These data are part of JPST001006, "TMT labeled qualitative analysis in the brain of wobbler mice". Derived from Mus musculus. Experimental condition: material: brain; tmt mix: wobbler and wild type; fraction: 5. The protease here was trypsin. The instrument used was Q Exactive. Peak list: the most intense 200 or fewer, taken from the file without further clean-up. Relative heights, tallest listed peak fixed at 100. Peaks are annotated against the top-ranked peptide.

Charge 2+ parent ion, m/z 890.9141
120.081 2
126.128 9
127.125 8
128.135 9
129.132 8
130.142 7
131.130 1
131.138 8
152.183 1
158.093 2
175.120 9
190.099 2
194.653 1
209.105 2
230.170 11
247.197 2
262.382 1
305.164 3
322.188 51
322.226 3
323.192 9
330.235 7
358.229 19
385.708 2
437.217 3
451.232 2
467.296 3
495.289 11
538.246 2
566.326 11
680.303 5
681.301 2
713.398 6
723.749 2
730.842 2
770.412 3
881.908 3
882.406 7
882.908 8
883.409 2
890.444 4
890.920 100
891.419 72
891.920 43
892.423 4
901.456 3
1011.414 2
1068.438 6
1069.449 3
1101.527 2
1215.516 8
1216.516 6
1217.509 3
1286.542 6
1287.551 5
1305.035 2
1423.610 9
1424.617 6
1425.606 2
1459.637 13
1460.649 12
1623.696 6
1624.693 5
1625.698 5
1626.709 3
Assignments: y1 at 175.120, y2 at 322.188, y3 at 437.217, y5 at 680.303, y8 at 1011.414, y9 at 1068.438, y10 at 1215.516, y11 at 1286.542, y12 at 1423.610, b1 at 358.229, b2 at 495.289, b3 at 566.326, b4 at 713.398, b5 at 770.412, b6 at 901.456, b6^2 at 451.232, b8 at 1101.527, b11 at 1459.637, y1-NH3 at 158.093, y2-NH3 at 305.164, a1 at 330.235, a2 at 467.296, precursor-H2O^2 at 881.908, precursor-NH3^2 at 882.406, precursor^2 at 890.920, int. HA at 209.105, immonium F at 120.081, whole tag at 230.170, reporter ion at 126.128, reporter ion at 127.125, reporter ion at 128.135, reporter ion at 129.132, reporter ion at 130.142, reporter ion at 131.130, reporter ion at 131.138, y2 isotope at 323.192, y5 isotope at 681.301, precursor-NH3^2 isotope at 882.908, precursor-NH3^2 2nd isotope at 883.409, precursor^2 isotope at 891.419, precursor^2 2nd isotope at 891.920, precursor^2 3rd isotope at 892.423, y9 isotope at 1069.449, y10 isotope at 1216.516, y10 2nd isotope at 1217.509, y11 isotope at 1287.551, y12 isotope at 1424.617, b11 isotope at 1460.649
Leading candidate: (tmt)-QHAFGMAENEDFR
Confidence in the match: 0.99
Could also be: none
PTMs: a TMT 6/10/11-plex tag on the N-terminus; Theoretical neutral mass: 1779.8202 Da; Mass error: -3.7 ppm; Matched intensity: 92%; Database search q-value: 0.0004; Source protein: Synapsin-2 (Syn2, Q64332); Taxon: Mus musculus; Neutral mass: 1779.814 Da